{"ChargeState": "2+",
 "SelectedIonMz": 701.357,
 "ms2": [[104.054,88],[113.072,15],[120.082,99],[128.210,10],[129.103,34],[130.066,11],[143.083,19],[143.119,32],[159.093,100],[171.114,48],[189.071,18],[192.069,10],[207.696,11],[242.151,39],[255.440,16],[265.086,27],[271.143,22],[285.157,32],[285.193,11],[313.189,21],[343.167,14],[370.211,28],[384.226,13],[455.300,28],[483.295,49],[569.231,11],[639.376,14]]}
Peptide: AVAAGIVGVQVDGMD
P(correct): 99%
Close rivals: n/a
Modifications: none
Chemical formula: C59H100N16O21S
Theoretical neutral mass: 1400.6970 Da
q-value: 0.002
Measured neutral mass: 1400.699 Da
Peptide ends: one end was not made by the enzyme
Peak annotations:
y_2 265.086
b_2 171.114
b_3 242.151
b_4 313.189
b_5 370.211
b_6 483.295
a_2 143.119
a_4 285.193
a_6 455.300
internal AA 143.083
internal GM 189.071
internal GVQ 285.157
internal VGVQ 384.226
immonium M 104.054

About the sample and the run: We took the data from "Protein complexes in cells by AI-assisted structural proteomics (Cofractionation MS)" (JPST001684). The sample was sourced from Bacillus subtilis subsp. subtilis str. 168. Recorded for this sample: strain: 168. The enzyme used for digestion was trypsin. Data were collected on Q Exactive.